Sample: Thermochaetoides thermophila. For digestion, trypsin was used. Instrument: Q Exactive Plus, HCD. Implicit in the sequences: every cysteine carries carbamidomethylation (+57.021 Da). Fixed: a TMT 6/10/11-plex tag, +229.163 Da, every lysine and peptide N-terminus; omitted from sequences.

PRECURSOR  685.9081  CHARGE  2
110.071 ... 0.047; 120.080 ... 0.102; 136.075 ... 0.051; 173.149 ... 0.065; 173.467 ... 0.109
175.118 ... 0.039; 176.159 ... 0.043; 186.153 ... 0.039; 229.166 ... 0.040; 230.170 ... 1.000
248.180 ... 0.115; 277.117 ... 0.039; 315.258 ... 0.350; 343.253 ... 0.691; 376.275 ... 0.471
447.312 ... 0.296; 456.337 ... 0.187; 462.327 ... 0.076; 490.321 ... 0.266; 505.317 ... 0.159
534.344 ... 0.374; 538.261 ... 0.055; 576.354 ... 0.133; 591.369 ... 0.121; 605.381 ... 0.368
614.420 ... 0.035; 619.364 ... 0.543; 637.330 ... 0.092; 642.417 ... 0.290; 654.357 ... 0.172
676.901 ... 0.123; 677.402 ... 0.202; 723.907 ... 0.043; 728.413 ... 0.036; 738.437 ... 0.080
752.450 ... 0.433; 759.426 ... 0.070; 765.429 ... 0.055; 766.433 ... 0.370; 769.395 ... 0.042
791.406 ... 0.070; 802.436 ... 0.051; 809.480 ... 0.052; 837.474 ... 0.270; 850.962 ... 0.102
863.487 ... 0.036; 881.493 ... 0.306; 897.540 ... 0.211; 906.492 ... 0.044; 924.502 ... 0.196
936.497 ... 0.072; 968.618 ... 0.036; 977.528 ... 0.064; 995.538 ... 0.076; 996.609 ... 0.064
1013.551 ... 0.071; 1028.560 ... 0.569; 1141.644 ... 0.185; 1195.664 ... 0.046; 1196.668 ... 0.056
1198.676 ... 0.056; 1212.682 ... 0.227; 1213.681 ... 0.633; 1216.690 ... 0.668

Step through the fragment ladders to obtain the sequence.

From precursor m/z 685.9081 and charge 2+, the neutral mass comes to 1369.802 Da.

y ladder, read from the C-terminal end, beginning with water plus a proton (19.018):
y1 376.275: +357.257 = K(+229.16)
y2 447.312: +71.037 = A
y3 534.344: +87.032 = S
y4 605.381: +71.037 = A
y5 752.450: +147.069 = F
y6 881.493: +129.043 = E
y7 1028.560: +147.067 = F
MH+ exceeds the last y ion by 342.25, corresponding to L/I with the terminal +229.16

b series, N-terminal end first, starting from the mass of a proton (1.007):
b1 343.253: +342.246 = L/I with the terminal +229.16
b2 490.321: +147.068 = F
b3 619.364: +129.043 = E
b4 766.433: +147.069 = F
b5 837.474: +71.041 = A
b6 924.502: +87.028 = S
b7 995.538: +71.036 = A
From the last b ion to the whole peptide (MH+, less water): 357.26 = K(+229.16)

Calculated mass 1369.801 Da; matched peptide LFEFASAK. Telling L from I takes more than these masses.

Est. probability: 99%
Peak identities: intact tag at 230.170 | b1 at 343.253 | y7 at 1028.560 | b3 at 619.364 | y1 at 376.275 | y5 at 752.450 | y3 at 534.344 | b4 at 766.433 | y4 at 605.381 | a1 at 315.258 | y6 at 881.493 | y2 at 447.312 | b5 at 837.474 | b2 at 490.321 | precursor-H2O 2+ isotope at 677.402 | b6 at 924.502 | precursor-H2O 2+ at 676.901 | a3 at 591.369 | imm. F at 120.080 | a4 at 738.437 | a2 at 462.327 | b7 at 995.538 | b7-H2O at 977.528 | a5 at 809.480 | b6-H2O at 906.492 | int(FE) at 277.117 | y6-H2O at 863.487